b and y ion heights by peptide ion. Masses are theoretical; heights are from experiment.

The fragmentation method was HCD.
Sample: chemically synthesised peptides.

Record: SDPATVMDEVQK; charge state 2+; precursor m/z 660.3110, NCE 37
147.113 283 y1+
203.066 219 b2+
275.171 480 y2+
300.119 185 b3+
371.156 154 b4+
374.240 378 y3+
472.204 141 b5+
503.282 356 y4+
559.282 130 y10++
571.272 25 b6+
618.309 402 y5+
702.313 27 b7+
749.350 999 y6+
848.418 580 y7+
949.466 939 y8+
1020.503 556 y9+
1117.556 112 y10+

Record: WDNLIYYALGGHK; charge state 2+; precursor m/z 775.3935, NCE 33
147.113 83 y1+
284.172 131 y2+
302.114 320 b2+
341.193 68 y3+
398.215 306 y4+
416.156 622 b3+
511.299 213 y5+
529.241 276 b4+
582.336 262 y6+
624.840 12 y11++
642.325 49 b5+
682.354 11 y12++
745.399 355 y7+
805.388 16 b6+
908.462 999 y8+
1021.547 580 y9+
1134.631 116 y10+
1248.674 108 y11+
1363.700 75 y12+

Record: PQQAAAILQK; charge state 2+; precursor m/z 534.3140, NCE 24
147.113 160 y1+
226.119 957 b2+
275.171 116 y2+
354.177 330 b3+
388.255 201 y3+
425.214 141 b4+
485.788 127 y9++
496.251 107 b5+
501.340 102 y4+
567.289 147 b6+
572.377 145 y5+
643.414 193 y6+
680.373 181 b7+
714.451 387 y7+
793.457 110 b8+
842.509 999 y8+
921.515 74 b9+
970.568 111 y9+

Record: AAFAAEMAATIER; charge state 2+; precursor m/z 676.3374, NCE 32
143.081 78 b2+
175.119 111 y1+
290.150 542 b3+
304.162 35 y2+
361.187 138 b4+
518.293 74 y4+
589.330 132 y5+
660.367 235 y6+
692.307 16 b7+
791.408 378 y7+
920.451 432 y8+
991.488 999 y9+
1062.525 292 y10+
1209.593 67 y11+

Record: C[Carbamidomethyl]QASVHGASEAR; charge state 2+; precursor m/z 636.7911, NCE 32
175.119 109 y1+
246.156 425 y2+
289.096 554 b2+
360.134 391 b3+
364.178 120 y7++
447.166 169 b4+
492.746 265 y10++
590.289 674 y6+
683.293 186 b6+
727.348 999 y7+
826.417 232 y8+
913.449 441 y9+
984.486 561 y10+
1027.426 100 b10+

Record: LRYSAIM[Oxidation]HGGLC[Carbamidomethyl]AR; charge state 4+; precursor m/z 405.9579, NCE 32
175.119 439 y1+
203.597 48 y3++
246.156 395 y2+
260.648 28 b4++
270.192 300 b2+
385.690 656 y7++
406.187 688 y3+
426.226 26 b7++
433.256 125 b3+
459.208 349 y8++
494.755 58 b8++
515.750 136 y9++
519.271 170 y4+
520.288 423 b4+
523.266 149 b9++
551.268 100 y10++
551.777 291 b10++
576.292 253 y5+
591.325 454 b5+
633.314 999 y6+
704.409 88 b6+
754.366 23 y13++
770.373 426 y7+
851.444 85 b7+